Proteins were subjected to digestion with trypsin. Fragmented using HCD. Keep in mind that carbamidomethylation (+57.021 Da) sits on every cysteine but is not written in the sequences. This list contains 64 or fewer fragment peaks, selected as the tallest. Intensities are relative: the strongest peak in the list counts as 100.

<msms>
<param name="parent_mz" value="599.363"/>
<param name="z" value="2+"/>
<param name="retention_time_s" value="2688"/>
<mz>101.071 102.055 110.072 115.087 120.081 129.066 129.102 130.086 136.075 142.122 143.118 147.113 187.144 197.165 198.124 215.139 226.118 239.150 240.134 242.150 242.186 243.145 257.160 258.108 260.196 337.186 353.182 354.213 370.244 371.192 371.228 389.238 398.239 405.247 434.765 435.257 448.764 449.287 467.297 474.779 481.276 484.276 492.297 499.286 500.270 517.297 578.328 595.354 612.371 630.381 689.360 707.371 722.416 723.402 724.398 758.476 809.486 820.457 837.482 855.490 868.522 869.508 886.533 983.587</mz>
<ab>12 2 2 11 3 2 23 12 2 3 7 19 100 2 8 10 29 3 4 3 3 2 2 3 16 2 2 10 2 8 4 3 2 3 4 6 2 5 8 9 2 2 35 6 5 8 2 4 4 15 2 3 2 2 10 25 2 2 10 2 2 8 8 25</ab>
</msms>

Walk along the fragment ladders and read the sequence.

The precursor sits at m/z 599.363 with charge 2+, so the neutral mass is 1196.711 Da.

y-ion ladder, read starting at the C-terminus, from H2O plus a proton (19.018):
y1 147.113: +128.095 = K
y2 260.196: +113.083 = L/I
y3 389.238: +129.042 = E
y4 517.297: +128.059 = Q
y5 630.381: +113.084 = L/I
y6 758.476: +128.095 = K
y7 886.533: +128.057 = Q
y8 983.587: +97.054 = P
The whole peptide (MH+) lies 214.13 above the last y ion, matching a gap consistent with L/I + T

Start at 1.007 (a proton) and follow the b series from the N-terminus:
b2 215.139: +214.132 = a gap consistent with L/I + T
b? 809.486: +594.347 = residues not identified by this step
Step from the final b ion to the whole peptide (MH+ - H2O): 370.22 = residues not identified by this step

From these steps alone: [214.132]PQKLQELK. L stands for leucine or isoleucine, which have the same mass.

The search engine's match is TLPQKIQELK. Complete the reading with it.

- TL: calculated 214.132, observed 214.132
Calculated mass 1196.713 Da; observed 1196.711 Da.

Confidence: 99%
Peak labels: {"a2": 187.144, "y8++": 492.297, "internal-PQ": 226.118, "y8": 983.587, "y6": 758.476, "y1-H2O": 129.102, "y1": 147.113, "y2": 260.196, "y5": 630.381, "y1-NH3": 130.086, "imm Q": 101.071, "internal-PQK": 354.213, "b2": 215.139, "internal-PQKIQE": 724.398, "internal-LPQK": 467.297, "y7": 886.533, "y4": 517.297, "internal-PQ-CO": 198.124, "internal-IQE": 371.192, "y7-NH3": 869.508, "y7-NH3++": 435.257, "y4-H2O": 499.286, "y4-NH3": 500.270, "internal-PQKIQ": 595.354, "y5-H2O": 612.371, "y3-H2O": 371.228, "y7-H2O++": 434.765, "internal-IQ": 242.150, "internal-QE": 258.108, "y2-H2O": 242.186, "y3": 389.238, "b7++": 405.247, "b7": 809.486, "y7-H2O": 868.522, "internal-IQEL": 484.276, "internal-QKI": 370.244, "imm E": 102.055, "internal-QK": 257.160, "internal-IQE-H2O": 353.182}